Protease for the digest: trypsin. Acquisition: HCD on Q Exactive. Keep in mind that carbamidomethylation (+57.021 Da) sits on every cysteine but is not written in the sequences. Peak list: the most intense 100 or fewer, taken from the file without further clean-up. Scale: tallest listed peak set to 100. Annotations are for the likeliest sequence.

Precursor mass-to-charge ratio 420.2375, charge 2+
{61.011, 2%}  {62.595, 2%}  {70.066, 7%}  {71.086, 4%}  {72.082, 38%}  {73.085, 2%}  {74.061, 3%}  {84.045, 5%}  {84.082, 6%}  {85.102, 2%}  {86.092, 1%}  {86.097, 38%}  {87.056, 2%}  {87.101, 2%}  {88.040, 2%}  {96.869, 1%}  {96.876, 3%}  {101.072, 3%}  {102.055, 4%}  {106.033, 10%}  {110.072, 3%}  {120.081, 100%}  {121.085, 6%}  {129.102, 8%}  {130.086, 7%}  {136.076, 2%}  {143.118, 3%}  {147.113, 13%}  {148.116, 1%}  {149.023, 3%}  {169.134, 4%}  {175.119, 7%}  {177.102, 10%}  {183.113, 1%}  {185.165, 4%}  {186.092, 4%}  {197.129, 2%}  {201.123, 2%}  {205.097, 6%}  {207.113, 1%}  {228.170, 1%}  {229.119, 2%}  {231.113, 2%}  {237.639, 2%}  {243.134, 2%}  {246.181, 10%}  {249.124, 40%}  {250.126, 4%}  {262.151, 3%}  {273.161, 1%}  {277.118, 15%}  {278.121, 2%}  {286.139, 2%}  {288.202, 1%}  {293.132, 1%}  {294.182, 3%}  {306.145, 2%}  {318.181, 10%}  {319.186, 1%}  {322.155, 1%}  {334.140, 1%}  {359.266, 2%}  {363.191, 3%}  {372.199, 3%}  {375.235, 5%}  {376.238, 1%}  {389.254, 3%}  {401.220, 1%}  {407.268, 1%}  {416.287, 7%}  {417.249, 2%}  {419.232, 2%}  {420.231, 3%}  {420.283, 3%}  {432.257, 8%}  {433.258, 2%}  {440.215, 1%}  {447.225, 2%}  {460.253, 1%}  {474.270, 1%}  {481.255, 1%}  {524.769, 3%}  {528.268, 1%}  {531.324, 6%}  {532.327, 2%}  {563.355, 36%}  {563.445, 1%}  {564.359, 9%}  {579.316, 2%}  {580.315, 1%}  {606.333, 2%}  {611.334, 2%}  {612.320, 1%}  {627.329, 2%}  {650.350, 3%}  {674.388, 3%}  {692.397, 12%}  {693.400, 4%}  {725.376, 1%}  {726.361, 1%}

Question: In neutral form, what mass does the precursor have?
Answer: 838.460 Da, i.e. (m/z − 1.00728) × 2.

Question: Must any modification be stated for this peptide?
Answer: No, there is none to report.

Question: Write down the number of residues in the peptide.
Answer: Length: 7 residues.

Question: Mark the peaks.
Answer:
m/z 72.082: imm V
m/z 73.085: imm V M+1
m/z 84.045: imm E-H2O
m/z 84.082: imm K-NH3
m/z 86.097: imm L/I
m/z 87.101: imm L/I M+1
m/z 102.055: imm E
m/z 120.081: imm F
m/z 121.085: imm F M+1
m/z 129.102: y1-H2O
m/z 130.086: y1-NH3
m/z 147.113: y1
m/z 148.116: y1 M+1
m/z 177.102: internal-FG-CO
m/z 205.097: internal-FG
m/z 228.170: y2-H2O
m/z 246.181: y2
m/z 249.124: a2
m/z 250.126: a2 M+1
m/z 277.118: b2
m/z 278.121: b2 M+1
m/z 318.181: internal-FGL
m/z 319.186: internal-FGL M+1
m/z 334.140: internal-EFG
m/z 359.266: y3
m/z 416.287: y4
m/z 417.249: internal-FGLV
m/z 447.225: internal-EFGL
m/z 563.355: y5
m/z 564.359: y5 M+1
m/z 674.388: y6-H2O
m/z 692.397: y6
m/z 693.400: y6 M+1

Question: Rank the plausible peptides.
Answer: FEFGLVK
Probability correct: 99%

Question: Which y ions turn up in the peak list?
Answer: y1, y2, y3, y4, y5 and y6.

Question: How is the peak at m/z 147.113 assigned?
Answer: The ion y1 gives the peak at m/z 147.113; it corresponds to the last residue (K), charge 1+.

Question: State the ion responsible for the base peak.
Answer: The ion at m/z 120.081 is imm F, corresponding to the immonium ion of phenylalanine.